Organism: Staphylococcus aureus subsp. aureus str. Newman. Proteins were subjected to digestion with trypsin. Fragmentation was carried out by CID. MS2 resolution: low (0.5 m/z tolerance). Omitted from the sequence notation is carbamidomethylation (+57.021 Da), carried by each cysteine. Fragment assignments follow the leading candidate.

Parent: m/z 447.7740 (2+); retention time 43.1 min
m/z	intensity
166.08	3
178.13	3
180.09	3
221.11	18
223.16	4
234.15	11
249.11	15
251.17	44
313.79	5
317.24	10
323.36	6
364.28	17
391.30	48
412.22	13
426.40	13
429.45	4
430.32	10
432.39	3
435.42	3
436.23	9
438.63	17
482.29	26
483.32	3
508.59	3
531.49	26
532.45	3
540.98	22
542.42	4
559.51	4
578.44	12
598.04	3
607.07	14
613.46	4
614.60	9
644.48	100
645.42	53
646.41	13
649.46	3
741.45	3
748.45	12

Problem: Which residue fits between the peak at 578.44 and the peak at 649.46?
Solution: The residue mass of alanine (A) is 71.04, which matches the gap of 71.02.

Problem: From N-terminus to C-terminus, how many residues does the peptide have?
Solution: 8 residues long.

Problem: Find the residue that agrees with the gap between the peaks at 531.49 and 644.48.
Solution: Between the peaks lies a gap of 112.99, matching leucine or isoleucine (L/I), for which the residue mass is 113.08.

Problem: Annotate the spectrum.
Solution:
y3	317.24
y4	432.39
y5	531.49
y6	644.48
y7 2+	391.30
b2	251.17
b3	364.28
b5	578.44
b6	649.46
b7	748.45
b2-NH3	234.15
a2	223.16
a4	435.42
precursor-H2O 2+	438.63
y5 isotope	532.45
y6 isotope	645.42

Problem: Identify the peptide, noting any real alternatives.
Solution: LHIVDAVK
Posterior probability: 99%

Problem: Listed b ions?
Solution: b2, b3, b5, b6 and b7.